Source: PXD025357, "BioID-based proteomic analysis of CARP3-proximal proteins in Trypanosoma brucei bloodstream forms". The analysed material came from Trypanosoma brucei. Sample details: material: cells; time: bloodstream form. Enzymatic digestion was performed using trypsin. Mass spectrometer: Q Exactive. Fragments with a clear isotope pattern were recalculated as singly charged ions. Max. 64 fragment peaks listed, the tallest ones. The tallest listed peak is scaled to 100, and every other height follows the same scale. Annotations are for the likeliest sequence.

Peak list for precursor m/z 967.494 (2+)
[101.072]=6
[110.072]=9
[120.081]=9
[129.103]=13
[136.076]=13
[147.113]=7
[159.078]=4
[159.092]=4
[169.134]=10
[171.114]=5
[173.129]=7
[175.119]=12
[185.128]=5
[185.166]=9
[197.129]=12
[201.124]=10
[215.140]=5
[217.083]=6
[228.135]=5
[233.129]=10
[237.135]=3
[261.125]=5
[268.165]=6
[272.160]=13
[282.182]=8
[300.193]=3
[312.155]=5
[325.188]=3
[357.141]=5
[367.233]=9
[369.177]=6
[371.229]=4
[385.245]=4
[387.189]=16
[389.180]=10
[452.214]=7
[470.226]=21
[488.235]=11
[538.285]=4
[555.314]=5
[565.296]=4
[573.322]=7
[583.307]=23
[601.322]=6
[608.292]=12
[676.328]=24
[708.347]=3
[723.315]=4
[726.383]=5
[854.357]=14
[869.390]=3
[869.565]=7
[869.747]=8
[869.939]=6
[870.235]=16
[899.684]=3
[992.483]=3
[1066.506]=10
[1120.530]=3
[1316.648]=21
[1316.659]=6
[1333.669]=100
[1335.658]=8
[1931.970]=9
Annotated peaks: {"147.113": "y1+", "608.292": "y6+", "723.315": "y7+", "854.357": "y8+", "1066.506": "y10+", "1333.669": "y13+", "171.114": "b2+", "272.160": "b3+", "387.189": "b4+", "488.235": "b5+", "601.322": "b6+", "129.103": "y1-H2O+", "1316.648": "y13-NH3+", "369.177": "b4-H2O+", "470.226": "b5-H2O+", "583.307": "b6-H2O+", "573.322": "a6+", "159.078": "internal GT", "197.129": "internal TI-H2O", "215.140": "internal TI", "217.083": "internal TD", "268.165": "internal IPG", "367.233": "internal PGIV"}
Top candidate: LGTDTIPGIVIMN[Deamidated]GTSESK - near certain, 99%
Mods: deamidation on N13
Calculated mass: 1932.9714 Da
Cleavages seen: 10 of 18
From protein: Nucleoside hydrolase, putative (Tb07.26A24.720, Q57X73)
Residues: 151-169